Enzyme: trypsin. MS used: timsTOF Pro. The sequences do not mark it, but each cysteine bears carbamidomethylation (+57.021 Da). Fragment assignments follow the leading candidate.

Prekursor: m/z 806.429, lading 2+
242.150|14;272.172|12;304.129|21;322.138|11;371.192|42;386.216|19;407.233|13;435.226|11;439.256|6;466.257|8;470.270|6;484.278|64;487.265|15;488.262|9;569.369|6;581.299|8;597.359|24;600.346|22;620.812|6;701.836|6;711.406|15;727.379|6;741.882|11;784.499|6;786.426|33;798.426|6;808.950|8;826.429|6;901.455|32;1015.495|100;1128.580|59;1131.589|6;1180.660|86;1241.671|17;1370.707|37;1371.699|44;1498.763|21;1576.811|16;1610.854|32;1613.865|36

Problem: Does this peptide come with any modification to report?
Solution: No.

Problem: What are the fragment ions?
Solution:
272.172 → y2 +PR
386.216 → y3 +N
487.265 → y4 +T
600.346 → y5 +I
786.426 → y6 +W
901.455 → y7 +D
1015.495 → y8 +N
1128.580 → y9 +I
1241.671 → y10 +L
1370.707 → y11 +E
1498.763 → y12 +Q
242.150 → b2 +IQ
371.192 → b3 +E
484.278 → b4 +L
597.359 → b5 +I
711.406 → b6 +N
826.429 → b7 +D
569.369 → a5
1371.699 → y11 isotope

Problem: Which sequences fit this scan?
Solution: IQELINDWITNPR
Conf.: 99%

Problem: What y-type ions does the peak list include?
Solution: y2, y3, y4, y5, y6, y7, y8, y9, y10, y11 and y12.

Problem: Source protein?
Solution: Isocitrate lyase (BKM63_09690, A0A1J7BT80), residues 8 to 20 (other genes whose proteins hold it: 1).

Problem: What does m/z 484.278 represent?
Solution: What appears at m/z 484.278 is b4, namely the first 4 residues (IQEL), charge 1+.